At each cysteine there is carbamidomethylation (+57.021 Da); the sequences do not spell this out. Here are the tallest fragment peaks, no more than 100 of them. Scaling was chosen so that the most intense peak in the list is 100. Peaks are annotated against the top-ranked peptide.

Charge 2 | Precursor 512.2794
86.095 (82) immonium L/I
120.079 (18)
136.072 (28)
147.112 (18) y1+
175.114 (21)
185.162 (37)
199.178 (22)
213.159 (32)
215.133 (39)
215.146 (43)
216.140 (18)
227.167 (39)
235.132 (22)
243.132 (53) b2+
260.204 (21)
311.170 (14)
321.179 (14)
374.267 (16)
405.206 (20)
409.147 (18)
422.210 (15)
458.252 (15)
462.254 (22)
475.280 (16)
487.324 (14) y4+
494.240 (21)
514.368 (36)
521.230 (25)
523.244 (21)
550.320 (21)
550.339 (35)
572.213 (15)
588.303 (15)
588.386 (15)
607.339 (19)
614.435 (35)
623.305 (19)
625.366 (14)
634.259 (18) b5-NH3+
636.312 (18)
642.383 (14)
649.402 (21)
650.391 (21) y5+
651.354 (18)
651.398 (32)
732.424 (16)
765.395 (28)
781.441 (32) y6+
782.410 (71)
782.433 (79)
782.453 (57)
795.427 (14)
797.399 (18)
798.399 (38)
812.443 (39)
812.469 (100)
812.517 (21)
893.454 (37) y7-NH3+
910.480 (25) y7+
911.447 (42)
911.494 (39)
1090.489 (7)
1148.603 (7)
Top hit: LEMYNILK, 98%
Modifications: none
Elemental formula: C47H78N10O13S
Calculated mass: 1022.5471 Da
Precursor mass error: -2.7 ppm
Intensity explained: 17%
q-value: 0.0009
Protein: Threonine--tRNA ligase 1, cytoplasmic (TARS1, P26639)
Protein positions: 58-65
Observed mass: 1022.544 Da
Residues whose order the peaks leave open: N5-L7

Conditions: Organism: Homo sapiens. iPSC (585A1) protein digest analysed without prefractionation on a 2-m monolithic silica C18 capillary column, TripleTOF 5600; searched with ProteinPilot, X!Tandem and Comet against UniProt/Swiss-Prot human, 1% FDR. Recorded for this sample: strain: 585A1 induced pluripotent stem cell line; material: cells. Protease used: trypsin. Note that the instrument was TripleTOF 5600.